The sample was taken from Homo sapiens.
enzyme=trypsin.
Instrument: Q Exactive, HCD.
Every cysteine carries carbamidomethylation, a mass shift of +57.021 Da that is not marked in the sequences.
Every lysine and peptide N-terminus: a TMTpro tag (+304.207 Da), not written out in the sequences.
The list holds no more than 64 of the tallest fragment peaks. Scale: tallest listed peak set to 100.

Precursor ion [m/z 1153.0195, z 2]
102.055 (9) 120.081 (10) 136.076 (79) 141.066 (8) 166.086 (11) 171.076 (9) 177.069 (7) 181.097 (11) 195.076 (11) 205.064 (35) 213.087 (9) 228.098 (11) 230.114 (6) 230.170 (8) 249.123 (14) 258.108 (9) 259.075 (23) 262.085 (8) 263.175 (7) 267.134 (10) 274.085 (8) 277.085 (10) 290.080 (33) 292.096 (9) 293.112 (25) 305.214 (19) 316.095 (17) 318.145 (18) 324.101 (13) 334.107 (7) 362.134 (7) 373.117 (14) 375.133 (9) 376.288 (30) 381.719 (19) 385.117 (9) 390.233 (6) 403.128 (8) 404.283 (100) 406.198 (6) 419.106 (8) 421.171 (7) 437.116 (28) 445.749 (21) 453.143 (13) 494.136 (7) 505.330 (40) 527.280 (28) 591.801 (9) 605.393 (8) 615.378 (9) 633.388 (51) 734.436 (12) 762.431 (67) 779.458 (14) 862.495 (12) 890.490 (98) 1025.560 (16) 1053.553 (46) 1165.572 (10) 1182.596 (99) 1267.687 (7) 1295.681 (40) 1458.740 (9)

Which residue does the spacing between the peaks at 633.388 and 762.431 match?
Difference 129.043, in line with glutamate (E) (residue mass 129.043).

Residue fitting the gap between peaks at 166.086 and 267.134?
They sit 101.048 apart, and that matches threonine (T) (residue mass 101.048).

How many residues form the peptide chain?
Length: 16 residues.

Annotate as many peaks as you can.
166.086 y1+ +F, 267.134 y2+ +T, 404.283 b1+ +V, 505.330 b2+ +T, 633.388 b3+ +Q, 762.431 b4+ +E, 890.490 b5+ +Q, 1053.553 b6+ +Y, 1182.596 b7+ +E, 1295.681 b8+ +L, 1458.740 b9+ +Y, 249.123 y2-H2O+, 615.378 b3-H2O+, 1165.572 b7-NH3+, 376.288 a1+, 605.393 a3+, 734.436 a4+, 862.495 a5+, 1025.560 a6+, 1267.687 a8+, 177.069 M(ox)G-CO internal, 205.064 M(ox)G internal, 230.114 TQ internal, 258.108 QE internal, 259.075 EM(ox)-H2O internal, 262.085 CE-CO internal, 274.085 M(ox)GS-H2O internal, 277.085 EM(ox) internal, 290.080 CE internal, 292.096 M(ox)GS internal, 293.112 YE internal, 316.095 EM(ox)G-H2O internal, 324.101 YC internal, 334.107 EM(ox)G internal, 406.198 YEL internal, 419.106 CEM(ox)-H2O internal, 421.171 EQY internal, 437.116 CEM(ox) internal, 453.143 YCE internal, 494.136 CEM(ox)G internal, 102.055 imm E, 120.081 imm F, 136.076 imm Y, 305.214 intact tag

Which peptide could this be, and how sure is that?
VTQEQYELYCEM(ox)GSTF
Est. probability: 0.99

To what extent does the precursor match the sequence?
Compared with the calculated m/z (1153.0198), the error amounts to -0.3 ppm.